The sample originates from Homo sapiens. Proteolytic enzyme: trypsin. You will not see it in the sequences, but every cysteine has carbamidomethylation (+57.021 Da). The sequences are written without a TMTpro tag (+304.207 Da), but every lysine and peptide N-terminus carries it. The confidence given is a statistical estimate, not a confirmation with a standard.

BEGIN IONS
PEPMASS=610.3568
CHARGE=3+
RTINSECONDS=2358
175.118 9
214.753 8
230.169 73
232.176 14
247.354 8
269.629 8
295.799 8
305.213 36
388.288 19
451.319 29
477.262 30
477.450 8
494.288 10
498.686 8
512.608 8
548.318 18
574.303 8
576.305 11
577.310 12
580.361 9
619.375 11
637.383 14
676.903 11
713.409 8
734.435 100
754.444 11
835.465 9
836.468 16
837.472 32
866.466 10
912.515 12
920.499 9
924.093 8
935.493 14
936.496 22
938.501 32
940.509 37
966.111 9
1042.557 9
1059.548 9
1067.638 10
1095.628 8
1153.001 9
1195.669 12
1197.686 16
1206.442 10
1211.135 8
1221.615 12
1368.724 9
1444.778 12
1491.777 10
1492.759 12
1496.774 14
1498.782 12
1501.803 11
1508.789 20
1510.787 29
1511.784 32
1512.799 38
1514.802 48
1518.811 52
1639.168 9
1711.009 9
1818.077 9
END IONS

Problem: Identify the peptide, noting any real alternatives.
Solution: GDKGEPGEK (confidence 0.99)

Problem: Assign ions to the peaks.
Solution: 305.213 (whole tag), 451.319 (y1), 477.262 (b2), 548.318 (b5^2+), 580.361 (y2), 619.375 (y3-H2O), 637.383 (y3), 676.903 (y7^2+), 734.435 (y4), 920.499 (y6), 1067.638 (a5), 1095.628 (b5)

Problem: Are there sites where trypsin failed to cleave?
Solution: Cleavage was missed after K3, for a total of 1.

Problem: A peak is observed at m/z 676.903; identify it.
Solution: Ion y7^2+ is the peak at m/z 676.903: the last 7 residues (KGEPGEK), charge 2+.